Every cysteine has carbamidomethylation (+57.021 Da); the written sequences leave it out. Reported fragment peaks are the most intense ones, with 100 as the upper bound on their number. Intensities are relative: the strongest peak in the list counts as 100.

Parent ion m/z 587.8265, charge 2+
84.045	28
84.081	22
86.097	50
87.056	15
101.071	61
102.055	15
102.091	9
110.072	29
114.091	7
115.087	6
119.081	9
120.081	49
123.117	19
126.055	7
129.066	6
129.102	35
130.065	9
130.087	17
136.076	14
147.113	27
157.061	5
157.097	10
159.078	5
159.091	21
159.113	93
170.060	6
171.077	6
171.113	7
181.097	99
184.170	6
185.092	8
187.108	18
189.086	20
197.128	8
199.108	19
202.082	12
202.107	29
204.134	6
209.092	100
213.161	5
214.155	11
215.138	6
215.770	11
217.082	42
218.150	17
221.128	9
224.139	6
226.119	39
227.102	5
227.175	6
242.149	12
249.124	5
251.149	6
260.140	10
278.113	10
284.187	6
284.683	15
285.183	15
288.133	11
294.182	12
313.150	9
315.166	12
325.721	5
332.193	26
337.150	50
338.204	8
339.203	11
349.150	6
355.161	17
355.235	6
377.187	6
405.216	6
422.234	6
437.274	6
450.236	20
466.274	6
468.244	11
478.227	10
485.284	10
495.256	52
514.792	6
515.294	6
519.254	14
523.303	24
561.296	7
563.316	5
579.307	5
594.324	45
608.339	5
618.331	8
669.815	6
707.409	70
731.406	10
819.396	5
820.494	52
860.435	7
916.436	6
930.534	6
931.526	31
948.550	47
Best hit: (ac)-SPQLLVYNAK, 65%
Neutral mass: 1173.638 Da
Peak labels: 147.113 is y1, 218.150 is y2, 332.193 is y3, 495.256 is y4, 594.324 is y5, 707.409 is y6, 820.494 is y7, 948.550 is y8, 523.303 is y9++, 227.102 is b2, 355.161 is b3, 468.244 is b4, 129.102 is y1-H2O, 130.087 is y1-NH3, 315.166 is y3-NH3, 478.227 is y4-NH3, 931.526 is y8-NH3, 514.792 is y9-NH3++, 209.092 is b2-H2O, 337.150 is b3-H2O, 450.236 is b4-H2O, 563.316 is b5-H2O, 102.055 is a1, 199.108 is a2, 579.307 is precursor-NH3++, 213.161 is int LV, 214.155 is int QL-CO, 226.119 is int PQ, 227.175 is int LL, 242.149 is int QL, 278.113 is int YN, 339.203 is int PQL, 349.150 is int YNA, 355.235 is int QLL, 84.045 is imm. Q-NH3, 84.081 is imm. K-NH3, 86.097 is imm. L/I, 87.056 is imm. N, 101.071 is imm. Q, 136.076 is imm. Y, 515.294 is y9-NH3++ isotope

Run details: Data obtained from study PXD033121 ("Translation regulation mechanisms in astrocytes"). Taxon: Mus musculus. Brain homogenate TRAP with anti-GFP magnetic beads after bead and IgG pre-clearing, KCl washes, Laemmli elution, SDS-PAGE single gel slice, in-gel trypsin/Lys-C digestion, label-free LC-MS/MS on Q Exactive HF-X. The proteins had been digested by trypsin. Fragmentation by HCD.